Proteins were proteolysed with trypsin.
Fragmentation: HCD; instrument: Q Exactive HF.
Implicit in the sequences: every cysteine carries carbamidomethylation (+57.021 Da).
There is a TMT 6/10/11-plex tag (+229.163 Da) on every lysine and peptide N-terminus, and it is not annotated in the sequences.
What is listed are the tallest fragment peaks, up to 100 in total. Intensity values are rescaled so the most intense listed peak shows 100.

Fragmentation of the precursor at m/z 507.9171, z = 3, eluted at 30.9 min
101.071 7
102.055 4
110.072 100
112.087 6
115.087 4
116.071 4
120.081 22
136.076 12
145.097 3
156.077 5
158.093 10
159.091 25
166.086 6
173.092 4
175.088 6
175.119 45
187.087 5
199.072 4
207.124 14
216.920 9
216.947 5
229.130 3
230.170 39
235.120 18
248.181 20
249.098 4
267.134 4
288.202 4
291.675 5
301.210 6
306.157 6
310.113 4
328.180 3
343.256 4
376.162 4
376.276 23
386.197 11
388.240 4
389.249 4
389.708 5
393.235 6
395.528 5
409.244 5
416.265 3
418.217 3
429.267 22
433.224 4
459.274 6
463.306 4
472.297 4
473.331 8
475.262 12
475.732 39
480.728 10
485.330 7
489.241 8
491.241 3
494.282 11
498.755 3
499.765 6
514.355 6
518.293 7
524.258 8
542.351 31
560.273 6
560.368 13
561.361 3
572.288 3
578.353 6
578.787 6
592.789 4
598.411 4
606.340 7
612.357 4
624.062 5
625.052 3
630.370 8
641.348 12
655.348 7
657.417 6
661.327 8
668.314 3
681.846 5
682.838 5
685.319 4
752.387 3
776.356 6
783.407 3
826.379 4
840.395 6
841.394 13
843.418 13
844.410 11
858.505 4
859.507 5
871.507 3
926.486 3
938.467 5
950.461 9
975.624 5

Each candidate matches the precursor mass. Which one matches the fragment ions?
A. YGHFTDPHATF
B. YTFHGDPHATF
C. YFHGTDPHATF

B
The matched b and y ions number 9 for A, 12 for B and 9 for C.

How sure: secure, 99%
Peak identities: 110.07 = imm(H), 120.08 = imm(F), 136.08 = imm(Y), 166.09 = y1, 230.17 = intact tag, 267.13 = y2, 306.16 = PHA internal, 310.11 = HGD internal, 389.71 = b4^2, 393.24 = b1, 418.22 = b5^2, 475.73 = b6^2, 494.28 = b2, 524.26 = b7^2, 572.29 = y5, 592.79 = b8^2, 641.35 = b3, 950.46 = b6